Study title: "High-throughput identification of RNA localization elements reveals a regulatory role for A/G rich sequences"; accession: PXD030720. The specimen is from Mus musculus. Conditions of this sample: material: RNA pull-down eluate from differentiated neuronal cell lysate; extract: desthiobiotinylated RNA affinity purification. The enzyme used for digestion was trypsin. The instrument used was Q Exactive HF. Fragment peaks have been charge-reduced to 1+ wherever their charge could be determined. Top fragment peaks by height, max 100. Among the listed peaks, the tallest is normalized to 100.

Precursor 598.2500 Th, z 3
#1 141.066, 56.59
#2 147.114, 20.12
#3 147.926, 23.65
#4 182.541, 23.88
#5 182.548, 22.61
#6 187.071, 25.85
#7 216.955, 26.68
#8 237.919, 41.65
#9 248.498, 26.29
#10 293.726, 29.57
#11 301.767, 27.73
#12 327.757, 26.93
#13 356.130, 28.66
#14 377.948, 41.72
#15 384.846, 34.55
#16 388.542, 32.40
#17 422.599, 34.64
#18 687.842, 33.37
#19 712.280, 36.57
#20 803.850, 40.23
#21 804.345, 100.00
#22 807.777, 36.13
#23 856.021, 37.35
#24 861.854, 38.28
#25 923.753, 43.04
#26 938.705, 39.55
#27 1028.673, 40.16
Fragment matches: 147.11: y1+, 187.07: b2+, 803.85: y14++
Candidates: {"ADGEQDEEEKDDGEVK": "60%", "something else": "40%"}